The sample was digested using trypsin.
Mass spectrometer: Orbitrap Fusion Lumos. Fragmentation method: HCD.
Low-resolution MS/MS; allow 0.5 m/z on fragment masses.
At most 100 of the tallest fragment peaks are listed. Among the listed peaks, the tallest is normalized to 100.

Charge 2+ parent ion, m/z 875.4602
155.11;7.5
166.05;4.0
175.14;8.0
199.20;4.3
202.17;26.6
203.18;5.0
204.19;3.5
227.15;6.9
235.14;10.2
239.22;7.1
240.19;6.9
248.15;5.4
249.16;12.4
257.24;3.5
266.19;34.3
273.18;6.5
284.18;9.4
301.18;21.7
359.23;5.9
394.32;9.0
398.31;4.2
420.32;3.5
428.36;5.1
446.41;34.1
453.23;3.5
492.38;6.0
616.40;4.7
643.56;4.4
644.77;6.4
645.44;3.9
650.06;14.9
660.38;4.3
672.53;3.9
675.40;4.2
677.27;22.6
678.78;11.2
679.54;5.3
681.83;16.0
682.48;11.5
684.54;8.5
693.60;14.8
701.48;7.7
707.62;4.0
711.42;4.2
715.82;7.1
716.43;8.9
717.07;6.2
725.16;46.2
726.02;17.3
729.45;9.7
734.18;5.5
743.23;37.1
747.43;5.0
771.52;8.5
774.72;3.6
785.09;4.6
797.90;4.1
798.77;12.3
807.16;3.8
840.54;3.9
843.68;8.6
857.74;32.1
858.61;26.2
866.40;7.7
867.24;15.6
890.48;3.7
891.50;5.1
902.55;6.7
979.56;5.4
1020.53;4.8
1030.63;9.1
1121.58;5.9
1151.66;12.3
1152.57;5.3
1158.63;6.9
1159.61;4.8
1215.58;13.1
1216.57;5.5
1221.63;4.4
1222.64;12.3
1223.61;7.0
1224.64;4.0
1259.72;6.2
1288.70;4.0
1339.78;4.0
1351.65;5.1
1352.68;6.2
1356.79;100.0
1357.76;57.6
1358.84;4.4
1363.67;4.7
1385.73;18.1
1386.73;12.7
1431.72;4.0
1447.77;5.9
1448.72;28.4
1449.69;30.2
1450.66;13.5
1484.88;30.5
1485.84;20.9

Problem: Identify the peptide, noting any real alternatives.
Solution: {"HQKPTQQMQQGGIIR": "very high, 99%"}

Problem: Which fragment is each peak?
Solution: [(175.14, "y1"), (248.15, "b2-18"), (249.16, "b2-17"), (266.19, "b2"), (394.32, "b3"), (643.56, "y6"), (678.78, "y12^2"), (743.23, "y13^2"), (771.52, "y7"), (807.16, "y14^2"), (902.55, "y8"), (979.56, "b8"), (1030.63, "y9"), (1158.63, "y10"), (1159.61, "y10 M+1"), (1259.72, "y11"), (1339.78, "y12-17"), (1356.79, "y12"), (1357.76, "y12 M+1"), (1484.88, "y13"), (1485.84, "y13 M+1")]